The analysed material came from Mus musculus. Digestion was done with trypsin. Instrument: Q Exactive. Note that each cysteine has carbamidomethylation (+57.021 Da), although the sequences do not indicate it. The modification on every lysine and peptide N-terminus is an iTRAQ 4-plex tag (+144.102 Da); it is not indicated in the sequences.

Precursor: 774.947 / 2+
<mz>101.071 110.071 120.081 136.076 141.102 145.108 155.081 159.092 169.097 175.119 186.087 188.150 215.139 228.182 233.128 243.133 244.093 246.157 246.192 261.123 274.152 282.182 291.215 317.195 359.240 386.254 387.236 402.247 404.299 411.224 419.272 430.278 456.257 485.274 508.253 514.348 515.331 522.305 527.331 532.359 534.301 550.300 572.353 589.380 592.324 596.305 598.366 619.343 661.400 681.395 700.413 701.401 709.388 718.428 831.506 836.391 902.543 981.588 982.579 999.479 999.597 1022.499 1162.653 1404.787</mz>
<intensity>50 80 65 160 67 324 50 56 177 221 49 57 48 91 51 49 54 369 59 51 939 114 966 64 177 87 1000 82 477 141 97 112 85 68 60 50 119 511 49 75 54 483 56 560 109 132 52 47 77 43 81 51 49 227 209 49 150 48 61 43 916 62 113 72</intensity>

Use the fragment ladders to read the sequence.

The precursor's neutral mass is 1547.879 Da, given m/z 774.947 and charge 2+.

y series (read from the C-terminus; start 19.018, water plus a proton):
y1 291.215: +272.197 = K(+144.10)
y2 404.299: +113.084 = L/I
y3 532.359: +128.060 = Q
y4 589.380: +57.021 = G
y5 718.428: +129.048 = E
y6 831.506: +113.078 = L/I
y7 902.543: +71.037 = A
y8 999.597: +97.054 = P
y9 1162.653: +163.056 = Y
Difference between MH+ and the last y ion: 386.23 = a gap that fits E + L/I, after taking off the terminal +144.10 (order open)

The b ladder begins at 1.007 (a proton) and is read from the N-terminus:
b1 274.152: +273.145 = E with the terminal +144.10
b2 387.236: +113.084 = L/I
b3 550.300: +163.064 = Y

Match: ELYPALEGQLK, calculated mass 1547.880 Da. Note that the steps do not separate L from I.

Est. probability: 0.99
Fragment assignments:
- 291.22: y1+
- 404.30: y2+
- 532.36: y3+
- 589.38: y4+
- 718.43: y5+
- 831.51: y6+
- 902.54: y7+
- 999.60: y8+
- 1162.65: y9+
- 274.15: b1+
- 387.24: b2+
- 550.30: b3+
- 514.35: y3-H2O+
- 515.33: y3-NH3+
- 572.35: y4-NH3+
- 700.41: y5-H2O+
- 701.40: y5-NH3+
- 981.59: y8-H2O+
- 246.16: a1+
- 359.24: a2+
- 522.31: a3+
- 141.10: PA-CO internal
- 169.10: PA internal
- 186.09: GQ internal
- 215.14: LE-CO internal
- 233.13: YP-CO internal
- 243.13: LE internal
- 261.12: YP internal
- 282.18: PAL internal
- 411.22: PALE internal
- 596.31: PALEGQ internal
- 101.07: immonium Q
- 136.08: immonium Y
- 145.11: cleaved tag